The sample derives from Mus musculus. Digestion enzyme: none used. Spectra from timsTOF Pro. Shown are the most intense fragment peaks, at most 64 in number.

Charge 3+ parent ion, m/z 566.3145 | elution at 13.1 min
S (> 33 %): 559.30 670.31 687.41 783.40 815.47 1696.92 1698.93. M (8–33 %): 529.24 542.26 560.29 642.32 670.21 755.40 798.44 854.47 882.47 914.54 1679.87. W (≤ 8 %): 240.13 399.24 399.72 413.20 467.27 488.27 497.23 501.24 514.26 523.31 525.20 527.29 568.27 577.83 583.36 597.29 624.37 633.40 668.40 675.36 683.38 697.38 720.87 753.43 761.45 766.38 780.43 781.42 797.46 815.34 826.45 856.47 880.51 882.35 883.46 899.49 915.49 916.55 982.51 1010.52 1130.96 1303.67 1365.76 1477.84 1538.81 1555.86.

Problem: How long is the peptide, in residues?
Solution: It has 14 residues.

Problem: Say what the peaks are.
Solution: y6 (687.41), y7 +Q (815.47), y8 +V (914.54), y13 (1555.86), b4 (542.26), b5 +Q (670.31), b6 +L (783.40), b7 +V (882.47), b8 +Q (1010.52), b11 +KAR (1365.76), b11²⁺ (683.38), y7-H2O (797.46), y7-NH3 (798.44), y7-H2O²⁺ (399.24), y7-NH3²⁺ (399.72), y13-NH3 (1538.81), b6-NH3 (766.38), a4 (514.26), a5 (642.32), a6 (755.40), a7 (854.47), prec (1696.92), REQL internal (527.29), DREQ internal (529.24)

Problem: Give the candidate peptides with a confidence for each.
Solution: (ac)-VDREQLVQKARLAE
Posterior probability: 99%

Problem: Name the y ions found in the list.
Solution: y6, y7, y8 and y13.

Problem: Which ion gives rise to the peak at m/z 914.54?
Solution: The peak at m/z 914.54 is the ion y8, which here means the last 8 residues (VQKARLAE), charge 1+.

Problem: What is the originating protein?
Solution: 14-3-3 protein gamma (Ywhag, P61982), residues 2 to 15.

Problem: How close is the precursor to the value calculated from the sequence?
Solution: Calc. m/z 566.3162, error -3.0 ppm.